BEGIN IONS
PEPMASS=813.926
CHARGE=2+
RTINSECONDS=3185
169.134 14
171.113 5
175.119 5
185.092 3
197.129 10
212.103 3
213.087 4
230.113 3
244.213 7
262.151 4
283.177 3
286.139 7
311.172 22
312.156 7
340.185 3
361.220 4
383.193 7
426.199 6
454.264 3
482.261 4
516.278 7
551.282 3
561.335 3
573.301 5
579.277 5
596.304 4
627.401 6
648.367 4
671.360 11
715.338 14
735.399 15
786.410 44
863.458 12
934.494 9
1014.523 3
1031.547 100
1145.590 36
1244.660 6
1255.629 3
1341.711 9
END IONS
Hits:
#1 GIDPVNPAQSSSIVSR | firm
Mods: none; Theoretical neutral mass: 1625.8373 Da; Intensity explained: 80%; Backbone bonds with an ion: 13 of 15; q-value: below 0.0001; Taxon: Entamoeba histolytica; Observed mass: 1625.837 Da; Residues whose order the peaks leave open: G1-I2, S12-I13
Explained peaks: 1031.547 -> y10; 1145.590 -> y11; 311.172 -> int. PVN; 735.399 -> y7; 169.134 -> int. PV-CO; 863.458 -> y8; 671.360 -> y13²⁺; 197.129 -> int. PV; 1341.711 -> y13; 934.494 -> y9; 286.139 -> b3; 312.156 -> int. DPV; 383.193 -> b4; 516.278 -> y10²⁺; 426.199 -> int. DPVN; 1244.660 -> y12; 573.301 -> y11²⁺; 579.277 -> b6-NH3; 175.119 -> y1; 171.113 -> b2; 596.304 -> b6; 361.220 -> y3; 482.261 -> b5; 213.087 -> int. DP; 648.367 -> y6; 262.151 -> y2; 1014.523 -> y10-NH3; 454.264 -> a5; 185.092 -> int. DP-CO; 212.103 -> int. NP; 561.335 -> y5

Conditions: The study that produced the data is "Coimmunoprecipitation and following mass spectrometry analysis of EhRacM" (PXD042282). Sample source (organism): Entamoeba histolytica HM-1:IMSS. Conditions of this sample: strain: HM-1:IMSS; material: trophozoites; genotype: empty vector (pEhEx-HA mock); treatment: DSP crosslinking; medium: BIS medium; extract: anti-HA co-immunoprecipitation eluate. Protease used: trypsin. The mass spectrometer used for acquisition was Orbitrap Fusion Lumos.